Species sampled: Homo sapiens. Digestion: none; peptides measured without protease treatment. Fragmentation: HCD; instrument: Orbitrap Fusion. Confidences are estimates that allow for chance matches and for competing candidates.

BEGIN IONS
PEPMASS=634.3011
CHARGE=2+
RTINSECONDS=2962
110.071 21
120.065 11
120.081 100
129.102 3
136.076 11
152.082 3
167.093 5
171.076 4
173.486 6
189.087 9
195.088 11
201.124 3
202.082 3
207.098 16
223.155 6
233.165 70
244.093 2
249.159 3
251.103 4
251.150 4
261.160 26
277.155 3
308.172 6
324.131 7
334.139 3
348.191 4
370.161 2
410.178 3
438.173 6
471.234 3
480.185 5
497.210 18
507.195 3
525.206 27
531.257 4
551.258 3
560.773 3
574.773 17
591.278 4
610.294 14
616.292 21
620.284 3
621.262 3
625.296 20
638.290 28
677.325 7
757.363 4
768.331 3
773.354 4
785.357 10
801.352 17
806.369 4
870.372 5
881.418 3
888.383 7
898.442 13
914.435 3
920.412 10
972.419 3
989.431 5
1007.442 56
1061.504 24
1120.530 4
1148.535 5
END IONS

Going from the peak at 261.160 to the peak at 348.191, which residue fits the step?
The observed gap, 87.031, agrees with the residue mass of serine (S), 87.032.

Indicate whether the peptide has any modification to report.
Negative.

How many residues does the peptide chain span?
Residues: 11.

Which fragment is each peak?
imm H = 110.071; y1 = 120.065; imm F = 120.081; imm Y = 136.076; int(GH-CO) = 167.093; y2-H2O = 189.087; int(GH) = 195.088; int(LS) = 201.124; int(SN) = 202.082; y2 = 207.098; int(HI-CO) = 223.155; a2 = 233.165; int(NE) = 244.093; int(IY-CO) = 249.159; int(YS) = 251.103; int(HI) = 251.150; b2 = 261.160; int(IY) = 277.155; int(GHI) = 308.172; int(EGH) = 324.131; b3 = 348.191; y3 = 370.161; int(NEGH) = 438.173; int(GHIY) = 471.234; b9++ = 531.257; y10++ = 560.773; b10++ = 574.773; b5 = 591.278; precursor-H2O++ = 625.296; y6 = 677.325; a7 = 757.363; b7-NH3 = 768.331; b7 = 785.357; y7 = 806.369; b8-NH3 = 881.418; b8 = 898.442; y8 = 920.412; y9-H2O = 989.431; y9 = 1007.442; b9 = 1061.504; y10 = 1120.530; b10 = 1148.535

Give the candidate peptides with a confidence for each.
FLSNEGHIYST
Match confidence: very strong, 99%
Also possible: nothing close